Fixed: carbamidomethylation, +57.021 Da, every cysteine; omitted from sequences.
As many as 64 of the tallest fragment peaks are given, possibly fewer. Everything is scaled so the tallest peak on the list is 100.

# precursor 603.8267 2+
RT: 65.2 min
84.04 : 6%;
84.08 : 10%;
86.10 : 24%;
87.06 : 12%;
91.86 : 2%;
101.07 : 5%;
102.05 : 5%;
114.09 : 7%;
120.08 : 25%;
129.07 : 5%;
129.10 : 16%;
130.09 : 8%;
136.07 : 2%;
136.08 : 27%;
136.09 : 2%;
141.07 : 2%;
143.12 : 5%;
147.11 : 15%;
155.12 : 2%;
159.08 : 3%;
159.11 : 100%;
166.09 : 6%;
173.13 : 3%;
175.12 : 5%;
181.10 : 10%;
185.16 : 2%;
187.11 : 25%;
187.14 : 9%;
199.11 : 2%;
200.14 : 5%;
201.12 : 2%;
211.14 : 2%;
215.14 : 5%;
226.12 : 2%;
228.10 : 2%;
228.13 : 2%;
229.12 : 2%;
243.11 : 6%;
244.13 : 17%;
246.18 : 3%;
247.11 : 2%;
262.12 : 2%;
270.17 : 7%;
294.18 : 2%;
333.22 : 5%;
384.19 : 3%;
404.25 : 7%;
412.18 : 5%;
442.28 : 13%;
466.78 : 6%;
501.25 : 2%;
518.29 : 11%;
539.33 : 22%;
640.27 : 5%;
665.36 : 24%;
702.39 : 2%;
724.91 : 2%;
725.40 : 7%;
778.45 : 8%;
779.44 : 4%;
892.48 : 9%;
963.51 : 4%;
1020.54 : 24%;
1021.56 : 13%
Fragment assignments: 84.08 (imm K-NH3) | 86.10 (imm L/I) | 87.06 (imm N) | 101.07 (internal GA-CO) | 120.08 (imm F) | 129.07 (internal GA) | 129.10 (y1-H2O) | 130.09 (y1-NH3) | 141.07 (internal AS-H2O) | 147.11 (y1) | 159.08 (internal AS) | 159.11 (a2) | 187.11 (b2) | 200.14 (internal NL-CO) | 226.12 (b3-H2O) | 228.13 (internal NL) | 243.11 (internal GAN) | 244.13 (b3) | 246.18 (y2) | 262.12 (internal FN) | 333.22 (y3) | 404.25 (y4) | 412.18 (b5-NH3) | 518.29 (y5) | 665.36 (y6) | 778.45 (y7) | 892.48 (y8) | 963.51 (y9) | 1020.54 (y10)
Candidates:
1) SVGANLFNASVK 99%
PTMs: none
Formula: C53H87N15O17
Precursor error: -1.3 ppm
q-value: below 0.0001
Residues the ladder does not order: S1-V2

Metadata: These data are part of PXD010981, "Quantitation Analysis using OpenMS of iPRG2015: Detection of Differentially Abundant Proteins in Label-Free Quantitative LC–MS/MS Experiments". Species sampled: Saccharomyces cerevisiae. Experimental condition: strain: S288c (ATCC 204508); material: tryptic digest of whole cells with spiked-in protein digests; spike-in mixture: sample 1. Protease for the digest: trypsin. The instrument in this experiment was Q Exactive; ions were fragmented by HCD.